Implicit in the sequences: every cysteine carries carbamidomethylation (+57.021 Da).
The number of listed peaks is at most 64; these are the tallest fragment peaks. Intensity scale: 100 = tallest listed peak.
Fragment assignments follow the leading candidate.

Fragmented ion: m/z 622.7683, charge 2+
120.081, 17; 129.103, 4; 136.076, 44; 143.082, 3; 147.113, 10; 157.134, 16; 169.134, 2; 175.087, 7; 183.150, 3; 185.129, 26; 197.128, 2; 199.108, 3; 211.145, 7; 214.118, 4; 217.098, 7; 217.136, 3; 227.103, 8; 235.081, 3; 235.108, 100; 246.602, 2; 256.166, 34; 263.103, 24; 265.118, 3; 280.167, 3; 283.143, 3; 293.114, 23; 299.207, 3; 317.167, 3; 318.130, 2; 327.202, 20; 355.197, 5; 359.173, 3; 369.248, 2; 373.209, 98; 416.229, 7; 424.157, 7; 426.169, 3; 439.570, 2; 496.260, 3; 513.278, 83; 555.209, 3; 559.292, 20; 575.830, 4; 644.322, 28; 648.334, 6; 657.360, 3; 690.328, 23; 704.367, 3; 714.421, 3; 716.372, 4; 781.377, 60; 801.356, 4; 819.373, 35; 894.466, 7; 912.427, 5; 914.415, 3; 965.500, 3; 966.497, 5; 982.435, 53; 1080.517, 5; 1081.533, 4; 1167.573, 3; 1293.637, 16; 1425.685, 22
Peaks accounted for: {"imm F": 120.081, "y1-H2O": 129.103, "imm Y": 136.076, "y1": 147.113, "int. PE-CO": 199.108, "int. PE": 227.103, "a2": 235.108, "b2": 263.103, "int. YE-CO": 265.118, "int. YE": 293.114, "int. MW": 318.130, "y3-H2O": 355.197, "y3": 373.209, "int. YEM": 424.157, "b3": 426.169, "b4": 555.209, "y4": 559.292, "y5": 690.328, "y6-H2O": 801.356, "y6": 819.373, "y7": 982.435}
ID: DFYEMWPEK 99%
Mods: none; Elemental formula: C59H77N11O17S; Backbone bonds with an ion: 6 of 8; Neutral mass: 1243.522 Da

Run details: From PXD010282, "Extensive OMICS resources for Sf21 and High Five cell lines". Organisms in this study: Spodoptera frugiperda and Trichoplusia ni. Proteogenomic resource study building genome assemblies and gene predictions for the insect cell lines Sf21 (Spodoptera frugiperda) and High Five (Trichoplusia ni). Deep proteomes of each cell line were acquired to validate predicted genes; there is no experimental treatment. The digesting enzyme was trypsin. These are deconvoluted peaks, so an ion of higher charge, the precursor included, can appear at its 1+ m/z.